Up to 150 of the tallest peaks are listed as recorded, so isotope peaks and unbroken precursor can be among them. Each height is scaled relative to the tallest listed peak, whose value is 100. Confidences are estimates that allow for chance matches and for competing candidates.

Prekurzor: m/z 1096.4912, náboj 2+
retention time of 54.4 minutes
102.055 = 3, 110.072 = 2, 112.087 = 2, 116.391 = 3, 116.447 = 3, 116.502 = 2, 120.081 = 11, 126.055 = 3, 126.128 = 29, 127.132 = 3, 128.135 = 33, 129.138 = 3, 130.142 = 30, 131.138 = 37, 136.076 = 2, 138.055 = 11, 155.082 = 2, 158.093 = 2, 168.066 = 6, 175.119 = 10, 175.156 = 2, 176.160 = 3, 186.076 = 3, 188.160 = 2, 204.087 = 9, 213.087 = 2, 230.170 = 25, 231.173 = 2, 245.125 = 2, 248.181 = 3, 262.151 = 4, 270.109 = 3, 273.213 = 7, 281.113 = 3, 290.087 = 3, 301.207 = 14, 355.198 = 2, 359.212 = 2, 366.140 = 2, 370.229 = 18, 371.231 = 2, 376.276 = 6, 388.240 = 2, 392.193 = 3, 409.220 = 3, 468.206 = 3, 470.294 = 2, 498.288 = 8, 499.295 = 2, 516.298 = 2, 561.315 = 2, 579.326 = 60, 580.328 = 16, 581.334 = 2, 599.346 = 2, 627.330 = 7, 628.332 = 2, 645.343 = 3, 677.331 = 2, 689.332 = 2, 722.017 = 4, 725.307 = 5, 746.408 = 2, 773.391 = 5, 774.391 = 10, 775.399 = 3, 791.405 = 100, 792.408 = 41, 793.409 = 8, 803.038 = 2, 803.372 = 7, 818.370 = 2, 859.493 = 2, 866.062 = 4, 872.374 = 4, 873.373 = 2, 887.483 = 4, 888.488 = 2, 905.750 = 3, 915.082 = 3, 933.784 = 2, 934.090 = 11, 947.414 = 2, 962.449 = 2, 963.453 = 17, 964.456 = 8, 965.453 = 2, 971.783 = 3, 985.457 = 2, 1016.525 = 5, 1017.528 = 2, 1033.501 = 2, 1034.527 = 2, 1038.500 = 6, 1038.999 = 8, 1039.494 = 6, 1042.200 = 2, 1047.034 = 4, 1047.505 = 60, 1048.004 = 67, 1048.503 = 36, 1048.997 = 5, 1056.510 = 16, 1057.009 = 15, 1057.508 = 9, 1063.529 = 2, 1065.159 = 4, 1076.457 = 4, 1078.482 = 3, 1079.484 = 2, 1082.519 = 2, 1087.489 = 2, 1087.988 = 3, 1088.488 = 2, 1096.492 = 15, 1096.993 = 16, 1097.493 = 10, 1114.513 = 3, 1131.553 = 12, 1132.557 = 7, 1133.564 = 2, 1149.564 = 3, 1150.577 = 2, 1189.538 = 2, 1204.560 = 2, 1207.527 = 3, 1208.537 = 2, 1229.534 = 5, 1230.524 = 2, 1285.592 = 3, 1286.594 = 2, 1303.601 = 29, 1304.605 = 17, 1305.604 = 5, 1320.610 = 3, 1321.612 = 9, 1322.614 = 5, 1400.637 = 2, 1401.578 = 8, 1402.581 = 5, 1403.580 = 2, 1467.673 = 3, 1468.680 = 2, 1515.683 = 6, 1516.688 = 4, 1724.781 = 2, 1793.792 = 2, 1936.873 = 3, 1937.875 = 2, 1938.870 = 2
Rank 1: (tmt)-AS(ph)QEFLEDGDPDGLFSR (very high)
Elemental formula: C89[13C]4H140N22[15N]O36P; Precursor error: +0.2 ppm; Share of listed intensity explained: 77%; Backbone bonds with an ion: 12 of 16; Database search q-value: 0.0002; From protein: Zinc finger CCCH-type antiviral protein 1 (Zc3hav1, Q3UPF5); Protein positions: 323-339; Species: Mus musculus; Residues whose order the peaks leave open: Q3-E4, G9-D10, P11-D12, G13-L14
Ions assigned:
- 102.055: Imm-E
- 112.087: Imm-R-NH3
- 120.081: Imm-F
- 126.128: reporter
- 127.132: reporter
- 128.135: reporter
- 129.138: reporter
- 130.142: reporter
- 131.138: reporter
- 158.093: y1-NH3
- 175.119: y1
- 213.087: internal DP
- 230.170: whole tag
- 231.173: whole tag M+1
- 245.125: y2-NH3
- 262.151: y2
- 270.109: internal GDP
- 273.213: a1
- 301.207: b1
- 370.229: b2-H3PO4
- 371.231: b2-H3PO4 M+1
- 392.193: y3-NH3
- 409.220: y3
- 468.206: b2
- 498.288: b3-H3PO4
- 499.295: b3-H3PO4 M+1
- 561.315: y5-H2O
- 579.326: y5
- 580.328: y5 M+1
- 581.334: y5 M+2
- 627.330: b4-H3PO4
- 628.332: b4-H3PO4 M+1
- 677.331: y6-NH3
- 725.307: b4
- 773.391: y7-H2O
- 791.405: y7
- 792.408: y7 M+1
- 793.409: y7 M+2
- 872.374: b5
- 873.373: b5 M+1
- 887.483: b6-H3PO4
- 888.488: b6-H3PO4 M+1
- 963.453: y9
- 964.456: y9 M+1
- 965.453: y9 M+2
- 985.457: b6
- 1016.525: b7-H3PO4
- 1017.528: b7-H3PO4 M+1
- 1047.505: precursor-H3PO4 2+
- 1048.004: precursor-H3PO4 2+ M+1
- 1048.503: precursor-H3PO4 2+ M+2
- 1048.997: precursor-H3PO4 2+ M+3
- 1078.482: y10
- 1079.484: y10 M+1
- 1087.489: precursor-H2O 2+
- 1087.988: precursor-H2O 2+ M+1
- 1088.488: precursor-H2O 2+ M+2
- 1096.492: precursor 2+
- 1096.993: precursor 2+ M+1
- 1097.493: precursor 2+ M+2
- 1114.513: b7
- 1131.553: b8-H3PO4
- 1132.557: b8-H3PO4 M+1
- 1133.564: b8-H3PO4 M+2
- 1207.527: y11
- 1208.537: y11 M+1
- 1229.534: b8
- 1303.601: b10-H3PO4
- 1304.605: b10-H3PO4 M+1
- 1305.604: b10-H3PO4 M+2
- 1320.610: y12
- 1401.578: b10
- 1402.581: b10 M+1
- 1403.580: b10 M+2
- 1467.673: y13
- 1468.680: y13 M+1
- 1515.683: b12-H3PO4
- 1516.688: b12-H3PO4 M+1
- 1724.781: y15
- 1793.792: y16-H3PO4

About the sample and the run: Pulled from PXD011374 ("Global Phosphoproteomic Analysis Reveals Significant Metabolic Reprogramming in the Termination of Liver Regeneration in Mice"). The sample analysed here came from Mus musculus. Recorded for this sample: material: liver; extract: phosphopeptides (IMAC enrichment). Protein cleavage by trypsin. Fragmentation: HCD; instrument: Q Exactive Plus.